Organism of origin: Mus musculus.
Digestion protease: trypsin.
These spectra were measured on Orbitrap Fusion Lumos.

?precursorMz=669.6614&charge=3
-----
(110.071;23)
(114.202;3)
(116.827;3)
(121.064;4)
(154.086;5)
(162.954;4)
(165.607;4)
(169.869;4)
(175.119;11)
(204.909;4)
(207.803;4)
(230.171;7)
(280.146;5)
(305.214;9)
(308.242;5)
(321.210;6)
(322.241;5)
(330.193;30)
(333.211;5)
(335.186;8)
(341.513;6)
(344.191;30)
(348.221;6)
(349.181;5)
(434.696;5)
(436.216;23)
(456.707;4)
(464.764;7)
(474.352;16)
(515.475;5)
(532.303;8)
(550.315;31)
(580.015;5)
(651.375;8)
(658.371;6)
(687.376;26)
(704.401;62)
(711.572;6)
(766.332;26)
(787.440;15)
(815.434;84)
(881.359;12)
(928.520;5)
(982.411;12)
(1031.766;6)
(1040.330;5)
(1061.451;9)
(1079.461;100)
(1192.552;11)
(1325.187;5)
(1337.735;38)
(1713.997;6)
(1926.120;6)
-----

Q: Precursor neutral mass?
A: 2005.962 Da. Working: subtract the proton mass 1.00728 from the m/z, then multiply by 3.

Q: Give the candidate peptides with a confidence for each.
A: [TMTpro]-TGSHQIPTDSQDSSSR
Match probability: 99%

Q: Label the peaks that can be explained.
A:
* 110.071 = immonium H
* 175.119 = y1
* 305.214 = cleaved tag
* 335.186 = b4-18^2
* 344.191 = b4^2
* 349.181 = y3
* 436.216 = y4
* 464.764 = b6^2
* 532.303 = b3-18
* 550.315 = b3
* 687.376 = b4
* 766.332 = y7
* 787.440 = a5
* 815.434 = b5
* 881.359 = y8
* 928.520 = b6
* 982.411 = y9
* 1061.451 = y10-18
* 1079.461 = y10
* 1192.552 = y11

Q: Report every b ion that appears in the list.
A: b3, b4, b5 and b6.